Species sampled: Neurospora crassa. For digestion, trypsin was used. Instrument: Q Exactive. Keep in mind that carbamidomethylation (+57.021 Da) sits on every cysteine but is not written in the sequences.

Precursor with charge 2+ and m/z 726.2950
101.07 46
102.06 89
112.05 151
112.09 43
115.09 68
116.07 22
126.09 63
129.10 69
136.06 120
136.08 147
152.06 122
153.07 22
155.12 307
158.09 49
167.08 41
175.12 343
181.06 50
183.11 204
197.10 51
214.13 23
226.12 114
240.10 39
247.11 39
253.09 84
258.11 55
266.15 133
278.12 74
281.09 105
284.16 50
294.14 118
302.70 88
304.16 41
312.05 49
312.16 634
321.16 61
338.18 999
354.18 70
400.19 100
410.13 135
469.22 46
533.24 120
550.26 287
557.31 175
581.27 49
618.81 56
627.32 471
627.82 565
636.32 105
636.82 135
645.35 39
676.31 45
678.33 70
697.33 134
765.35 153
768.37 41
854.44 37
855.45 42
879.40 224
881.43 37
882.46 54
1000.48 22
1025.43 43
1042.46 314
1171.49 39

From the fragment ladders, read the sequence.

Precursor at m/z 726.2950 and 2+, hence neutral mass 1450.575 Da.

The y-ion series, read from the C-terminus, with a start of 19.018 (water plus a proton):
y1 175.12: +156.10 = R
y2 338.18: +163.06 = Y
y4 550.26: +212.08 = possibly D + P
y5 678.33: +128.07 = Q
y6 765.35: +87.02 = S
y7 879.40: +114.05 = N
y8 1042.46: +163.06 = Y
Step from the final y ion to the whole peptide (MH+): 409.12 = a gap that this step does not resolve

b series, N-terminal residue first, counted from a proton (1.007):
b ion 281.09: +280.08 = a gap that this step does not resolve
b ion 410.13: +129.04 = E

Putting the steps together: {280.08}EYNSQ{212.08}YR. This is not a full sequence.

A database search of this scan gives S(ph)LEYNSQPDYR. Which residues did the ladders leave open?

280.08 = S(ph)L (calculated 280.082)
212.08 = PD (calculated 212.080)
Its calculated mass is 1450.577 Da, and the precursor gives 1450.575.

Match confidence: near certain
Fragment assignments: 338.18: y2 | 312.16: b3-H3PO4 | 175.12: y1 | 1042.46: y8 | 550.26: y4 | 879.40: y7 | 183.11: b2-H3PO4 | 765.35: y6 | 136.08: imm Y | 410.13: b3 | 533.24: y4-NH3 | 226.12: internal-QP | 281.09: b2 | 102.06: imm E | 253.09: a2 | 278.12: internal-YN | 678.33: y5 | 321.16: y2-NH3 | 158.09: y1-NH3 | 101.07: imm Q | 1025.43: y8-NH3 | 112.09: imm R-NH3